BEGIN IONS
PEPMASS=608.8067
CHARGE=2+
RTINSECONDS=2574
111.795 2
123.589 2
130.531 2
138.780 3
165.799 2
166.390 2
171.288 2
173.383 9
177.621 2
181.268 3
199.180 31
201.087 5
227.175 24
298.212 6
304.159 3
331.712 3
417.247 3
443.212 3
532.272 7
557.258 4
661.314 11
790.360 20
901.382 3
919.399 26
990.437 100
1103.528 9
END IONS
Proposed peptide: LLAEEEDIER (0.99)
Mods: none
Chemical formula: C51H85N13O21
Precursor mass error: +0.5 ppm
Matched intensity: 87%
Bonds covered: 8 of 9
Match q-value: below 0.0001
Species: Ferrimicrobium acidiphilum
Measured neutral mass: 1215.599 Da
Order not fixed by the main ion series: E9-R10
Marked peaks:
304.16 → y(2) +ER
417.25 → y(3) +I
532.27 → y(4) +D
661.31 → y(5) +E
790.36 → y(6) +E
919.40 → y(7) +E
990.44 → y(8) +A
1103.53 → y(9) +L
227.18 → b(2) +LL
298.21 → b(3) +A
901.38 → y(7)-H2O
199.18 → a(2)
201.09 → int(AE)
443.21 → int(LAEE)

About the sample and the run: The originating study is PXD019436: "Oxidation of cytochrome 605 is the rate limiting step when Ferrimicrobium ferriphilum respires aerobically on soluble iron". Organism of origin: Ferrimicrobium acidiphilum DSM 19497. Conditions of this sample: strain: DSM 19497; material: cells. Digestion was done with trypsin. Which instrument and fragmentation? Orbitrap Fusion and HCD.